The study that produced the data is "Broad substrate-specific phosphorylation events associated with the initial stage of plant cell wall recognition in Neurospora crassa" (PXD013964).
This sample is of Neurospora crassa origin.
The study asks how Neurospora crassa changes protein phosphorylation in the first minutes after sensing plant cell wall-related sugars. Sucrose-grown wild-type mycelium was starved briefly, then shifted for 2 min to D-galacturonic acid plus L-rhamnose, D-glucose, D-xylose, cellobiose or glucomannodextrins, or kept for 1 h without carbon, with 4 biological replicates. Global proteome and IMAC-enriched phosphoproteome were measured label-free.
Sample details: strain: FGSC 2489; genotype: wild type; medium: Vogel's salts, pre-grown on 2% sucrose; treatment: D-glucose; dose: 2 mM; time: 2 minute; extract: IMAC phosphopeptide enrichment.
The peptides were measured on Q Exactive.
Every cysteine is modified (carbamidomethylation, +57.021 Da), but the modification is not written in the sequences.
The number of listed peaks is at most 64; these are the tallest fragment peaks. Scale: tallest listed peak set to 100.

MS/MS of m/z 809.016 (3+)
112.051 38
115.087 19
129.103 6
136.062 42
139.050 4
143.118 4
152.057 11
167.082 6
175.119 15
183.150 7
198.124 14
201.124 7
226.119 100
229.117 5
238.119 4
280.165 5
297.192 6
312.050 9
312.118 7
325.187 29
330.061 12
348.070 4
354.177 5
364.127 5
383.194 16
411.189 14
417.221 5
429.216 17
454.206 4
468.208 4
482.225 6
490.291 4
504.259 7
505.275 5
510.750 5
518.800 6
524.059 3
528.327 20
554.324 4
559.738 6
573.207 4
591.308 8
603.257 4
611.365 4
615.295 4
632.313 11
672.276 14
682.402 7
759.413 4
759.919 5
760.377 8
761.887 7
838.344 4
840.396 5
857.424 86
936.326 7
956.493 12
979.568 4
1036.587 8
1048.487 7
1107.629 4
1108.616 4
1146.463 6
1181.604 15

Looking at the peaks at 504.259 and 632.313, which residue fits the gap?
The two peaks differ by 128.054; this matches glutamine (Q), residue mass 128.059.

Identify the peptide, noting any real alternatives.
#1 VPS(+79.97)PAAS(+79.97)PS(+79.97)PIPQVPQQSGGQR (0.99)

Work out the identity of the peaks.
857.42 -> y8, 325.19 -> internal PQV, 429.22 -> y8^2, 1181.60 -> y11, 175.12 -> y1, 672.28 -> b7-H3PO4, 956.49 -> y9, 632.31 -> y6, 760.38 -> y7, 591.31 -> y11^2, 504.26 -> y5, 936.33 -> b9-H3PO4, 1146.46 -> b11-H3PO4, 505.28 -> b6-H3PO4, 417.22 -> y4, 840.40 -> y8-NH3, 354.18 -> internal PQQ, 364.13 -> b3, 603.26 -> b6

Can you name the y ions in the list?
y1, y4, y5, y6, y7, y8, y9 and y11.

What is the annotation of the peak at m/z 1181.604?
mz=1181.604; ion=y11; description=the last 11 residues (PQVPQQSGGQR), charge 1+

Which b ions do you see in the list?
b3 and b6.